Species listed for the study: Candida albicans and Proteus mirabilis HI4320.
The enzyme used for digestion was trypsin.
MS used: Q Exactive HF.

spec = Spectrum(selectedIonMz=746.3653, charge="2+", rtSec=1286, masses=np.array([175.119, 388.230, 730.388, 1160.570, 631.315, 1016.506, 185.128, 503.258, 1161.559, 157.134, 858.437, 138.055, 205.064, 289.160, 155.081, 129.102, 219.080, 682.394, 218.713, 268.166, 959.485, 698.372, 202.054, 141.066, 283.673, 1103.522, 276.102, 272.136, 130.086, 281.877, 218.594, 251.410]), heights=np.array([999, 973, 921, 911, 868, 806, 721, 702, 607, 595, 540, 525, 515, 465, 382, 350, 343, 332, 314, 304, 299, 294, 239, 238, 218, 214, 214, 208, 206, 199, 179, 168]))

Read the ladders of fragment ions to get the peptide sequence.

The precursor at m/z 746.3653, charge 2+, has a neutral mass of 1490.716 Da.

y series, read from the C-terminus, beginning at water plus a proton (19.018):
y1 175.119: +156.101 = R
y2 289.160: +114.041 = N
y3 388.230: +99.070 = V
y4 503.258: +115.028 = D
y5 631.315: +128.057 = Q
y6 730.388: +99.073 = V
y7 858.437: +128.049 = Q
y8 959.485: +101.048 = T
y9 1016.506: +57.021 = G
y10 1103.522: +87.016 = S
Going from the last y ion to the whole peptide (MH+): 388.20 = an unread stretch

What the steps support is [388.20]SGTQVQDVNR; they leave the rest open.

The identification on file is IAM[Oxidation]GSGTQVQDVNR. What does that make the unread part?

388.20 Da is IAM[Oxidation]G, whose residues add up to 388.178.
Whole peptide: calculated 1490.715 Da, measured 1490.716.

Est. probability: 0.99
Ion assignments: a2 at 157.13, y1 at 175.12, b2 at 185.13, internal-M[Oxidation]G at 205.06, internal-AM[Oxidation] at 219.08, b3-CH4SO at 268.17, y2-NH3 at 272.14, internal-AM[Oxidation]G at 276.10, y2 at 289.16, y3 at 388.23, y4 at 503.26, y5 at 631.32, y6 at 730.39, y7 at 858.44, y8 at 959.49, y9 at 1016.51, y10 at 1103.52, y11 at 1160.57